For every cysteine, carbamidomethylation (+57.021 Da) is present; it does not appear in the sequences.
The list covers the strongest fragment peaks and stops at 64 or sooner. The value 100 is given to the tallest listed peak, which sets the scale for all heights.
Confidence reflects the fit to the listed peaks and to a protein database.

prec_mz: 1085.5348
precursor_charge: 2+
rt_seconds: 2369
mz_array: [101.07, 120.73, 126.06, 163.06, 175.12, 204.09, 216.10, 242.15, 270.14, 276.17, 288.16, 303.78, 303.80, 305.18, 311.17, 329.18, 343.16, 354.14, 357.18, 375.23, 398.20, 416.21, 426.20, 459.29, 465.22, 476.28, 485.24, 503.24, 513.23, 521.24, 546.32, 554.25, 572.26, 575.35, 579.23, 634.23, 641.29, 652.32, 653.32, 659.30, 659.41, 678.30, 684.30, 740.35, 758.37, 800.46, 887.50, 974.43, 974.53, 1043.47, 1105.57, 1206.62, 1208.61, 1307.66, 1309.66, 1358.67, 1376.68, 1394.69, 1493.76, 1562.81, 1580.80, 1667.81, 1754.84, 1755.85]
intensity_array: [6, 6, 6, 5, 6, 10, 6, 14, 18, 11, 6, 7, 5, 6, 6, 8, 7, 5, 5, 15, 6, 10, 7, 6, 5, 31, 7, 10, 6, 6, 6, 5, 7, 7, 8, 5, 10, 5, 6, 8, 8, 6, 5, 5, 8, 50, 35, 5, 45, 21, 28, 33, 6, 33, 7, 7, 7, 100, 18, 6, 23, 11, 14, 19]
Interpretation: SSIQSSSVSTTMSSPQVTVTR (confidence 99%)
Matched intensity: 72%
Cleavages seen: 17 of 20
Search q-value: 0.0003
From protein: Major antigen-like (LOC116302485, A0A6P8ILG1)
Cleavage: one end was not made by the enzyme
Order not fixed by the main ion series: S1-I3, P15-Q16
Labelled peaks:
- Q immonium, 101.07
- y1, 175.12
- int(QS), 216.10
- int(IQ), 242.15
- b3-H2O, 270.14
- y2, 276.17
- b3, 288.16
- int(SIQ-H2O), 311.17
- int(SIQ), 329.18
- y3, 375.23
- b4-H2O, 398.20
- b4, 416.21
- y4, 476.28
- b5-H2O, 485.24
- b5, 503.24
- b6-H2O, 572.26
- y5, 575.35
- b7-H2O, 659.30
- b8-H2O, 758.37
- y7, 800.46
- y8, 887.50
- y9, 974.53
- y10, 1105.57
- y11, 1206.62
- y12, 1307.66
- y13-H2O, 1376.68
- y13, 1394.69
- y14, 1493.76
- y15, 1580.80
- y17, 1754.84
- y17 13C, 1755.85

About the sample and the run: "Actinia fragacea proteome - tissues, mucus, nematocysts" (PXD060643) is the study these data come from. Sample source (organism): Actinia fragacea. Conditions of this sample: extract: SDT buffer protein extract, trypsin digest. The protease used was trypsin. Spectra from Q Exactive HF, fragmentation method HCD.